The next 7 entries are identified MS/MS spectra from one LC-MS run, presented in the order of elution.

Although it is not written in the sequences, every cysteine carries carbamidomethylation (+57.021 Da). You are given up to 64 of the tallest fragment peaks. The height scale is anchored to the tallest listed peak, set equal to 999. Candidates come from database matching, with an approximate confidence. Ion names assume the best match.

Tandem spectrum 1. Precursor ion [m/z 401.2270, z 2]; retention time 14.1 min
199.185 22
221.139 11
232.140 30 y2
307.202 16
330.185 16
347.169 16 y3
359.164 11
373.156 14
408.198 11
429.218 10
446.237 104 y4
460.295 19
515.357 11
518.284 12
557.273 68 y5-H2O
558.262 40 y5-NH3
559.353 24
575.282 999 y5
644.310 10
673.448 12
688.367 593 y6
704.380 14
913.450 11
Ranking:
1. LLEVDGR (secure)
PTMs: none; Elemental formula: C34H60N10O12; Share of listed intensity explained: 89%; Measured neutral mass: 800.439 Da

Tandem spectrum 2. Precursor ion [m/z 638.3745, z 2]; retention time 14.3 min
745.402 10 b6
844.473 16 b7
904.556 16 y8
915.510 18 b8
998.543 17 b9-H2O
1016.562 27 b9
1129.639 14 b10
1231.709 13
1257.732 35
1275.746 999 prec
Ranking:
1. TNRPIYVATIK (probable)
PTMs: none; Elemental formula: C58H98N16O16; Share of listed intensity explained: 96%; Measured neutral mass: 1274.734 Da

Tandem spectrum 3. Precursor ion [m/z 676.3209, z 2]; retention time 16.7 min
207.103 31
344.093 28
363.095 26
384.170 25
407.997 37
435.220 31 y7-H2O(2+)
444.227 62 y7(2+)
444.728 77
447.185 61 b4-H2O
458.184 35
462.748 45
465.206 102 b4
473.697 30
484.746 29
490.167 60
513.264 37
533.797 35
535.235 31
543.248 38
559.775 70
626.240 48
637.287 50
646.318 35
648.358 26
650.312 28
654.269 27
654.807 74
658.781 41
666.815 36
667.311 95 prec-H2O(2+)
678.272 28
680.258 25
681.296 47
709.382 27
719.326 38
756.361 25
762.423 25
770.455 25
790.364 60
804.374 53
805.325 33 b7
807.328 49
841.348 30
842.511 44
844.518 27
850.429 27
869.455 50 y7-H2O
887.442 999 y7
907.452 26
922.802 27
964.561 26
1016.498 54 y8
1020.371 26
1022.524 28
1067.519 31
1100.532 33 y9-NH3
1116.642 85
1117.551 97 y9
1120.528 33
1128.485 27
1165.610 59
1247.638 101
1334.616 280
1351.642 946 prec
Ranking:
1. YATEPNEICVR (probable)
PTMs: only the fixed ones; Elemental formula: C57H90N16O20S; Share of listed intensity explained: 53%; Measured neutral mass: 1350.627 Da

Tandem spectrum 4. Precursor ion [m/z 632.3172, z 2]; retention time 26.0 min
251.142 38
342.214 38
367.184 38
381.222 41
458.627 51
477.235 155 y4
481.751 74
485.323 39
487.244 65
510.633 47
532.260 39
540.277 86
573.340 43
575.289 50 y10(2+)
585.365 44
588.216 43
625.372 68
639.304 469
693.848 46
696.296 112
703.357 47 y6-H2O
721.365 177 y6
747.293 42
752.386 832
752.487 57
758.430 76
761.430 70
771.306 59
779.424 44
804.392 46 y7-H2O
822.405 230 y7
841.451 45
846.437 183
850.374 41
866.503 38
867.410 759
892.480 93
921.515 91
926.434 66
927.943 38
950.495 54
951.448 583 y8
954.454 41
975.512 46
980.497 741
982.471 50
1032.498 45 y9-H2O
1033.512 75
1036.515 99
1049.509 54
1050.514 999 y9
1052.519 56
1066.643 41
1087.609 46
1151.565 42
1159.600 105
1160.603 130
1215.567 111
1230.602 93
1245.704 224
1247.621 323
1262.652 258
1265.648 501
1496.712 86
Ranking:
1. NVVETMLESNK (secure)
PTMs: none; Elemental formula: C52H90N14O20S; Share of listed intensity explained: 25%; Measured neutral mass: 1262.620 Da

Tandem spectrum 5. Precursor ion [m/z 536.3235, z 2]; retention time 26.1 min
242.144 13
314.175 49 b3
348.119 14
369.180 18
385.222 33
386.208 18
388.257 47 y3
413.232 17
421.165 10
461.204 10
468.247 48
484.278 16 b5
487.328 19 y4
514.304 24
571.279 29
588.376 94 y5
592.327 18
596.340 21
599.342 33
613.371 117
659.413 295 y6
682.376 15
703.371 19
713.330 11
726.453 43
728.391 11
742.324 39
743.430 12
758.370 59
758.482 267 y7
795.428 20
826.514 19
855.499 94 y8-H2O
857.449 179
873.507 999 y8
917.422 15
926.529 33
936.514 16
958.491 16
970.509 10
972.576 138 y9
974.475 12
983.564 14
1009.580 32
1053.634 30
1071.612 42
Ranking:
1. VVDVATVLQK (secure)
PTMs: none; Elemental formula: C48H86N12O15; Share of listed intensity explained: 65%; Measured neutral mass: 1070.632 Da

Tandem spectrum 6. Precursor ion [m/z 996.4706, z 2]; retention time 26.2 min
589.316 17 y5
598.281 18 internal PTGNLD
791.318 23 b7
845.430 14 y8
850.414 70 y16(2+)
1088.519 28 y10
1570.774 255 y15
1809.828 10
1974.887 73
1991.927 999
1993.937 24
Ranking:
1. YEEPTGNLDQNAAEALEK (probable)
PTMs: none; Elemental formula: C84H130N22O34; Share of listed intensity explained: 28%; Measured neutral mass: 1990.927 Da

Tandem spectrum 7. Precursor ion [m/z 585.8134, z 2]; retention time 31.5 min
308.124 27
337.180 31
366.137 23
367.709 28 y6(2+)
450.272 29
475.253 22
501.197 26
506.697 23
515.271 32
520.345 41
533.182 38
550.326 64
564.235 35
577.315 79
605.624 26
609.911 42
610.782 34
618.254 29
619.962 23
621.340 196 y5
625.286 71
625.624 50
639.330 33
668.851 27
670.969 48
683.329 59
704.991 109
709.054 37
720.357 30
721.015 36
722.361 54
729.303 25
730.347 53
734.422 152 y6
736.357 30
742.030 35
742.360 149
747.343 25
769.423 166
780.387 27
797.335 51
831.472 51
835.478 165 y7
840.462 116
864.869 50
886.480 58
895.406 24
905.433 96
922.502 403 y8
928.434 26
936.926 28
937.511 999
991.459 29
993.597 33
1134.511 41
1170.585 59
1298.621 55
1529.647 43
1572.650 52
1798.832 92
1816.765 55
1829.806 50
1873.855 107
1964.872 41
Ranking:
1. TFSTIAEFVR (probable)
PTMs: none; Elemental formula: C54H83N13O16; Share of listed intensity explained: 20%; Measured neutral mass: 1169.612 Da

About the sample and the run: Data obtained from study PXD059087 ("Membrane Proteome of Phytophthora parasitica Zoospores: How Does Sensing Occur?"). The sample under study is from Phytophthora nicotianae. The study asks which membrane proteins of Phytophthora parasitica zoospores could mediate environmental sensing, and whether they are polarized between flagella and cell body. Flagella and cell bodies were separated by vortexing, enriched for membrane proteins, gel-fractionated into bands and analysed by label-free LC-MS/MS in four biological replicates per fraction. Sample conditions: material: zoospore flagella membrane fraction; time: zoospore stage; medium: V8 liquid medium, then 2% water agar for 7 days, zoospores released in water; extract: membrane-enriched (Mem-PER), SDS-PAGE gel band in-gel tryptic digest. enzyme=trypsin. The instrument was timsTOF Pro.